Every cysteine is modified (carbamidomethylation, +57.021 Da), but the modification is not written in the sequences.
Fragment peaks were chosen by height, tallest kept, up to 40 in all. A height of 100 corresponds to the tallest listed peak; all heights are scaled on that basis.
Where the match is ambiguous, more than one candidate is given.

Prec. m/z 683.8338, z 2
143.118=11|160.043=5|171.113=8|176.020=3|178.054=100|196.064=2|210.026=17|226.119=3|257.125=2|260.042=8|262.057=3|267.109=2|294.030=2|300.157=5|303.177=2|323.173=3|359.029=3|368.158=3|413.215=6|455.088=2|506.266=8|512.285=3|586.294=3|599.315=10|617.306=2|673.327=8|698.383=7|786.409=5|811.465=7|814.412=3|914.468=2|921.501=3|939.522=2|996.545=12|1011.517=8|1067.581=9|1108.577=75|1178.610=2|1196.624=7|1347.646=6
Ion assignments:
ion	m/z
y3	303.177
int. PPQ	323.173
y10++	506.266
y6	586.294
y7	673.327
y8	786.409
y9	914.468
y10	1011.517
y11	1108.577
Peptide matches:
1. EEPPQLSGPEAGR, 0.99
Theoretical neutral mass: 1365.6525 Da | Share of listed intensity explained: 31% | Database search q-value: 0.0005 | Protein match: Protein PRRC2A (Prrc2a, Q7TSC1) | Organism: Mus musculus | Precursor neutral mass: 1365.653 Da | Residues the ladder does not order: G8-E10, A11-R13

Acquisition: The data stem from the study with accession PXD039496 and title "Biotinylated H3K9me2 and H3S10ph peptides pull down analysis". Taxon: Mus musculus. Sample details: strain: EGFP-SSC cell line; material: spermatogonial stem cell lysate; treatment: H3S10ph peptide bait; time: 48 h differentiation co-culture; extract: biotin-streptavidin peptide pull-down, on-bead digest. Proteolytic enzyme: trypsin. MS/MS acquired on Orbitrap Fusion Lumos. These are deconvoluted peaks, so an ion of higher charge, the precursor included, can appear at its 1+ m/z.